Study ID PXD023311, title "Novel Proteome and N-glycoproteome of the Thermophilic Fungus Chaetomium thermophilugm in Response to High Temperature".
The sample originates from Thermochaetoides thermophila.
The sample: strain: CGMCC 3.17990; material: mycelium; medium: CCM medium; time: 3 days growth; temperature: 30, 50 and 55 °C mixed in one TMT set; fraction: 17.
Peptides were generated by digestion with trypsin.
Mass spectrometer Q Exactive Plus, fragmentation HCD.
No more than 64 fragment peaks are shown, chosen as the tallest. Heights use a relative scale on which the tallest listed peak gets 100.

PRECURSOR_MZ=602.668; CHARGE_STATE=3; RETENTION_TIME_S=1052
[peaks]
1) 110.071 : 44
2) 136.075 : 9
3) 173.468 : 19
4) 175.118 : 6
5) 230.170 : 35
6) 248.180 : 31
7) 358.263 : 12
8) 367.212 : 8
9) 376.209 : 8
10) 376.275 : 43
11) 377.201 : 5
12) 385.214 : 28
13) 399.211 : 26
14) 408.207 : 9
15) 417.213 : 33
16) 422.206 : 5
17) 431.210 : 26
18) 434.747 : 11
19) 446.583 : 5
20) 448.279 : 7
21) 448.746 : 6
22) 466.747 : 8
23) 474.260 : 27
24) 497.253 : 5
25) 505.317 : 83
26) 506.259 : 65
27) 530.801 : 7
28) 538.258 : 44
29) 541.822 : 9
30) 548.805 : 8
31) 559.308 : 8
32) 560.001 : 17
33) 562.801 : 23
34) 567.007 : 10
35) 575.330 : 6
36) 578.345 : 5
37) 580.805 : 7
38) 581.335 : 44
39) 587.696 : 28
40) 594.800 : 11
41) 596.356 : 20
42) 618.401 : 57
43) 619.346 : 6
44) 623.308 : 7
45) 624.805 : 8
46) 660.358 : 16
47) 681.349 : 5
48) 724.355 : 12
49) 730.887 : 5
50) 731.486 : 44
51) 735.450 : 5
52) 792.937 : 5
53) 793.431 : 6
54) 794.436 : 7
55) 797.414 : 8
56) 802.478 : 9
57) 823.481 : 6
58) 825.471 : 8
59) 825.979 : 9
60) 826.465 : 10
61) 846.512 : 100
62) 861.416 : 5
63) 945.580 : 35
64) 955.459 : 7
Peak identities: 376.28 [y1 +K[+229.1629]], 505.32 [y2 +E], 618.40 [y3 +I], 731.49 [y4 +L], 846.51 [y5 +D], 945.58 [y6 +V], 541.82 [y7 2+ +H], 377.20 [b1 +[+229.1629]-M[+15.9949]], 623.31 [b3 +VM[+15.9949]], 724.36 [b4 +T], 861.42 [b5 +H], 431.21 [b5 2+], 538.26 [b7 2+ +VD], 594.80 [b8 2+ +L], 358.26 [y1-H2O], 559.31 [b3-CH4SO], 660.36 [b4-CH4SO], 797.41 [b5-CH4SO], 422.21 [b5-H2O 2+], 448.28 [a2], 581.34 [p-CH4SO 3+], 110.07 [H immonium], 230.17 [cleaved tag]
Plausible peptides: {"[+229.1629]-M[+15.9949]VM[+15.9949]THVDLIEK[+229.1629]": "99%"}
Modifications: a TMT 6/10/11-plex tag on the N-terminus, oxidation on M1, oxidation on M3 and a TMT 6/10/11-plex tag on K11 | Cleavages seen: 9 of 10 | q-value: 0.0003 | Protein's organism: Chaetomium thermophilum | Neutral mass: 1804.982 Da | Stretches of unproven order: V2-M3